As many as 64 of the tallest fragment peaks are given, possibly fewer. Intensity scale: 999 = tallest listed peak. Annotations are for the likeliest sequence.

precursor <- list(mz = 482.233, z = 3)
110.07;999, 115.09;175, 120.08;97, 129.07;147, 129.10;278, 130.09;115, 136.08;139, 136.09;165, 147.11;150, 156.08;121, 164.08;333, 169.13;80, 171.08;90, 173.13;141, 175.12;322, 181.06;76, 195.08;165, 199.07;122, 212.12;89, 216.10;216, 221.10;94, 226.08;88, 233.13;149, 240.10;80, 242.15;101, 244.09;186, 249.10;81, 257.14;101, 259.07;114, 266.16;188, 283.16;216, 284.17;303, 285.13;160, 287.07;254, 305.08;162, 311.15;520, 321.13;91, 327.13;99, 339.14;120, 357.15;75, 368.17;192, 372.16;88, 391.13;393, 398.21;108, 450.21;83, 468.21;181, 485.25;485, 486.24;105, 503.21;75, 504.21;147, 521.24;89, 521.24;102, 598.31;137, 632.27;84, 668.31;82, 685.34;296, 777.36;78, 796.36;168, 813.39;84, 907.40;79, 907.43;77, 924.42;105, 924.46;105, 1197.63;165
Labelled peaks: 147.11 is y1 +K | 284.17 is y2 +H | 398.21 is y3 +N | 485.25 is y4 +S | 244.09 is b2 +NE | 391.13 is b3 +M[Oxidation] | 504.21 is b4 +L | 632.27 is b5 +Q | 129.10 is y1-H2O | 130.09 is y1-NH3 | 266.16 is y2-H2O | 924.46 is y8-NH3 | 226.08 is b2-H2O | 327.13 is b3-CH4SO | 216.10 is a2 | 321.13 is SNH-H2O internal | 339.14 is SNH internal | 110.07 is immonium H
First choice: NEM[Oxidation]LQQSISNHK (99%)
Theoretical neutral mass: 1443.6776 Da | Share of listed intensity explained: 39% | Cleavages seen: 8 of 11 | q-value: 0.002 | Neutral mass: 1443.677 Da | Order not shown by the fragments: N1-E2, Q6-I8

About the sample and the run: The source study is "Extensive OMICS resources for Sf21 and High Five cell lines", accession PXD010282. The study covers Spodoptera frugiperda and Trichoplusia ni. The sample: strain: Sf21; material: cells; extract: tryptic peptides, high pH reversed-phase prefractionated; method: MaxQuant Andromeda peak list, HCD FTMS. Peptides were produced with trypsin as the protease. These are deconvoluted peaks, so an ion of higher charge, the precursor included, can appear at its 1+ m/z.